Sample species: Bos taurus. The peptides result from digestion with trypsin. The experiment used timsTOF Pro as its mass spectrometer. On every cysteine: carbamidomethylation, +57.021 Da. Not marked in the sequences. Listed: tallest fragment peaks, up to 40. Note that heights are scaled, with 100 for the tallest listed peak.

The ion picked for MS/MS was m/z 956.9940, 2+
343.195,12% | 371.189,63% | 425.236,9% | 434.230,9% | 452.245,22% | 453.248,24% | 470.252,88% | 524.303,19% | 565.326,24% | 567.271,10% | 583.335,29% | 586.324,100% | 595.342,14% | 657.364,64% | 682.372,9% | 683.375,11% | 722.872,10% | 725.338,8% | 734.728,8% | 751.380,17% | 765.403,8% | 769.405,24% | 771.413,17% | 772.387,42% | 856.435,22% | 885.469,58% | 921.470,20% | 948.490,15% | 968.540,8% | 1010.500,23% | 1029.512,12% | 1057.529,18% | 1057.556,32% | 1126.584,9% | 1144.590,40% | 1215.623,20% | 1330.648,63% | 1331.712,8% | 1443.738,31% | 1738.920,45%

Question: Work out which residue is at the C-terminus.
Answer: Arginine [R].

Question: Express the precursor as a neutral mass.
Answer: Multiplying (m/z − 1.00728) by 2 gives a neutral mass of 1911.973 Da.

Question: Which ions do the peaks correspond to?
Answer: [(586.32, "y5+"), (657.36, "y6+ +A"), (772.39, "y7+ +D"), (885.47, "y8+ +I"), (1057.56, "y10+ +TA"), (1144.59, "y11+ +S"), (1215.62, "y12+ +A"), (1330.65, "y13+ +D"), (1443.74, "y14+ +I"), (1738.92, "y17+ +PVV"), (371.19, "b4+"), (470.25, "b5+ +V"), (583.34, "b6+ +I"), (769.41, "b8+ +DA"), (856.44, "b9+ +S"), (1126.58, "y11-H2O+"), (452.25, "b5-H2O+"), (565.33, "b6-H2O+"), (751.38, "b8-H2O+"), (1010.50, "b11-H2O+"), (343.20, "a4+"), (948.49, "prec-NH3++"), (524.30, "int PVVID"), (595.34, "int PVVIDA")]

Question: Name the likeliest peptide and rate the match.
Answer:
1) SSPVVIDASTAIDAPSNLR - 99%

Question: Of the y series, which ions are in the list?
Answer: y5, y6, y7, y8, y10, y11, y12, y13, y14 and y17.

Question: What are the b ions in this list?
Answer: b4, b5, b6, b8 and b9.